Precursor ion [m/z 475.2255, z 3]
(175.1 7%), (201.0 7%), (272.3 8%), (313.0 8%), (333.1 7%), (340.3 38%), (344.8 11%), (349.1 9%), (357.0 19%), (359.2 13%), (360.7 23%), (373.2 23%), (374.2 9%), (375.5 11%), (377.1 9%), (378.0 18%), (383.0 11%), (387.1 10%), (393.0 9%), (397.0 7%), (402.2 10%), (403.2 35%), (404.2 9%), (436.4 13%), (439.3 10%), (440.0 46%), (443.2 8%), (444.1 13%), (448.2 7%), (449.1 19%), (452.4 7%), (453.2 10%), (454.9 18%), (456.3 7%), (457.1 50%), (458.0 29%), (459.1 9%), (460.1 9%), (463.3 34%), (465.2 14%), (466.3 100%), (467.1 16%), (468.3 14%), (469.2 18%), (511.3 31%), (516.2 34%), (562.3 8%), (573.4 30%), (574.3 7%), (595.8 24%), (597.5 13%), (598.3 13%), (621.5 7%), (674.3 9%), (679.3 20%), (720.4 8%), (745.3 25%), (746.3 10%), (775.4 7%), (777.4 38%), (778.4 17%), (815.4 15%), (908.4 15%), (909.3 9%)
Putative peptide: YAFEYAYLNNR 0.99
Monoisotopic mass: 1422.6568 Da
Explained intensity: 31%
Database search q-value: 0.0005
Observed mass: 1422.655 Da
Residues the ladder does not order: Y1-E4
Peak identities:
175.1	y(1)+
340.3	y(5)++
373.2	b(6)++
403.2	y(3)+
404.2	y(3)+ isotope
448.2	y(7)-H2O++
454.9	b(7)++
457.1	y(7)++
511.3	b(8)++ or b(4)+
516.2	y(4)+
674.3	b(5)+
679.3	y(5)+
745.3	b(6)+
746.3	b(6)+ isotope
908.4	b(7)+
909.3	b(7)+ isotope

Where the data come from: The digesting enzyme was trypsin. Fragmentation type: CID. Low-resolution MS/MS; allow 0.5 m/z on fragment masses.